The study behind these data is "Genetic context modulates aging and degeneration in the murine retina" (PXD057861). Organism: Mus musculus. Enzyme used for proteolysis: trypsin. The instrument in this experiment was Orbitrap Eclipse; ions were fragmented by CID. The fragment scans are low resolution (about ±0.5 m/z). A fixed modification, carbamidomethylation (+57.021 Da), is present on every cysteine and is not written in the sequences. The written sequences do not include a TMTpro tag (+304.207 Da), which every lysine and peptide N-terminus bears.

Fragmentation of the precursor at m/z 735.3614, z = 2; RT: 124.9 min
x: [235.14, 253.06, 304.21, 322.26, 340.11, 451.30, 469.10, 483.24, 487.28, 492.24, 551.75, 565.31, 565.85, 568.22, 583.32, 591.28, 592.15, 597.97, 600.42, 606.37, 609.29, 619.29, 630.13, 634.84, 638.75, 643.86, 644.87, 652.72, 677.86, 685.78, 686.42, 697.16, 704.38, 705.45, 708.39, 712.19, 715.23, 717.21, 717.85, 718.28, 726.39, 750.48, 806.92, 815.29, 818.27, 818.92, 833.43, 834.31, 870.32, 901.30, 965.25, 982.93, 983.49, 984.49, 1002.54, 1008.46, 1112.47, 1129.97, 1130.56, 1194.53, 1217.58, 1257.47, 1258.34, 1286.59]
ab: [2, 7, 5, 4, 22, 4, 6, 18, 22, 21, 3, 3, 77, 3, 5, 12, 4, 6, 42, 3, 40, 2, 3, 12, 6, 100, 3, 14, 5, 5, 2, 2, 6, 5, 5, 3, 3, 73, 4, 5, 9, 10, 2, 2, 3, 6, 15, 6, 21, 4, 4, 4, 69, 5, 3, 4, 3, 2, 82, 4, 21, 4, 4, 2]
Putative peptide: YDEGTLFSSF (confidence 0.99)
Modified residues: only the fixed ones
Elemental formula: C62[13C]7H97N11[15N]2O22
Monoisotopic mass: 1468.7047 Da
Error: +2.4 ppm
Intensity explained: 37%
Organism: Mus musculus
Observed mass: 1468.708 Da
Order not fixed by the main ion series: G4-T5, S9-F10
Ions assigned:
ion	m/z
b7+	1130.56
b6+	983.49
y5+	600.42
y4+	487.28
y3+	340.11
b5+	870.32
b8+	1217.58
prec-H2O++	726.39
y2+	253.06
y4-H2O+	469.10
b2+	583.32
b2-H2O+	565.31
y9+	1002.54
b7-H2O+	1112.47
b3+	712.19
y2-H2O+	235.14
b9-H2O+	1286.59